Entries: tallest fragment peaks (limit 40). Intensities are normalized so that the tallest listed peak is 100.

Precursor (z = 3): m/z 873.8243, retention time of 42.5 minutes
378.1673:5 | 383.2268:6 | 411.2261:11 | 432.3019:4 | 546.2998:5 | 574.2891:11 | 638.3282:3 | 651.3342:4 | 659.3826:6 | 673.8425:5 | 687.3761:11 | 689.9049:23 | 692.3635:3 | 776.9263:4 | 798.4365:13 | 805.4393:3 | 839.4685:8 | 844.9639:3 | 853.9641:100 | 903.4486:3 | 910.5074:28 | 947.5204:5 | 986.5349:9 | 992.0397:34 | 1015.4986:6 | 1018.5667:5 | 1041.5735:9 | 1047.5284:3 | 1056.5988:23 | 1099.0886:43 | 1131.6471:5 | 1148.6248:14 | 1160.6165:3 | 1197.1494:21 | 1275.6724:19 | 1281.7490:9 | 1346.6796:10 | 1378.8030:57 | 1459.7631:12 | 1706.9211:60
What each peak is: 378.1673 int DVY | 411.2261 int PVDV | 574.2891 int PVDVY | 687.3761 int PVDVYL | 776.9263 y14++ | 798.4365 y22+++ | 805.4393 y15++ | 844.9639 y16-H2O++ | 853.9641 y16++ | 910.5074 y17++ | 992.0397 y18++ | 1041.5735 y19++ | 1099.0886 y20++ | 1148.6248 y21++ | 1197.1494 y22++ | 1706.9211 y16
Ranked matches:
1. LIPVDVYLPGC(cam)PPKPEAIIDAITK: highly likely, 90%
Modified residues: carbamidomethylation on C11
Chemical formula: C122H199N27O34S
Theoretical neutral mass: 2618.4393 Da
Error: +4.5 ppm
Matched intensity: 61%
Cleavages seen: 9 of 23
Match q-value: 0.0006
Protein match: NAD(P)H-quinone oxidoreductase subunit K, chloroplastic (ndhK, A0A8F5S1Q7)
Position in protein: 129-152
Species: Arabidopsis thaliana
Observed mass: 2618.451 Da

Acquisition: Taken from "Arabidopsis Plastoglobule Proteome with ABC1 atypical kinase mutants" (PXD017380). The sample comes from Arabidopsis thaliana. Digested with trypsin. Instrument for these spectra: Q Exactive.